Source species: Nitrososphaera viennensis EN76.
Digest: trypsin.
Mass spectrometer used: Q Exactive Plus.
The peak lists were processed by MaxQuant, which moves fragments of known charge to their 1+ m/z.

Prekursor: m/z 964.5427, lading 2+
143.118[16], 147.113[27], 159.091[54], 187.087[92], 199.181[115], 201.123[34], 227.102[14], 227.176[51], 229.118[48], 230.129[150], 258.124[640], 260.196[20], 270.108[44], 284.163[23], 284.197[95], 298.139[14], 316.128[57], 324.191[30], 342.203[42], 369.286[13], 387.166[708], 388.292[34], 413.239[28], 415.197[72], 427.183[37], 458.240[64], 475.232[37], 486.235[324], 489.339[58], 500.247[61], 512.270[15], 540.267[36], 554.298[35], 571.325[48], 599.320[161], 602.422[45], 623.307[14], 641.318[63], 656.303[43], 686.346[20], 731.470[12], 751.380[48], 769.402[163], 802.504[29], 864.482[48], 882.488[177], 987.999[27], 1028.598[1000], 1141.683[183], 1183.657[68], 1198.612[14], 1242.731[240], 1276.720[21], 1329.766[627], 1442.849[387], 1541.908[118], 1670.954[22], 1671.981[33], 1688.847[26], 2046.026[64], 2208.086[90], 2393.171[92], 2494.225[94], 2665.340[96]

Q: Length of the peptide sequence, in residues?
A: It contains 17 residues.

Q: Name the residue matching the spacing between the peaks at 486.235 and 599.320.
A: The two peaks differ by 113.085; this matches leucine or isoleucine (L/I), residue mass 113.084.

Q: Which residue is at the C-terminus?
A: K (lysine).

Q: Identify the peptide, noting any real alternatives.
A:
- AWEVLSTLPEAELTKIK (confidence 0.99)

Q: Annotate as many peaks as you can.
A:
147.113  y1+
159.091  Imm-W
201.123  int(LS)
227.102  int(PE)
229.118  int(EV)
230.129  a2+
258.124  b2+
260.196  y2+
298.139  int(PEA)
316.128  int(WE)
324.191  int(EVL-H2O)
342.203  int(EVL)
387.166  b3+
388.292  y3+
415.197  int(WEV)
427.183  int(PEAE)
458.240  a4+
486.235  b4+
489.339  y4+
540.267  int(PEAEL)
571.325  a5+
599.320  b5+
602.422  y5+
641.318  int(PEAELT)
686.346  b6+
731.470  y6+
802.504  y7+
1028.598  y9+
1141.683  y10+
1242.731  y11+
1329.766  y12+
1442.849  y13+
1541.908  y14+
1670.954  y15+

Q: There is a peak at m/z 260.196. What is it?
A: m/z: 260.196 | Ion: y2+ | Description: the last 2 residues (IK), charge 1+

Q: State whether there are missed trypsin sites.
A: The count is 1, after K15.

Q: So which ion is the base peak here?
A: The peak at m/z 1028.598 belongs to y9+, i.e. the last 9 residues (PEAELTKIK), charge 1+.

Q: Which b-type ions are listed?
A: b2, b3, b4, b5 and b6.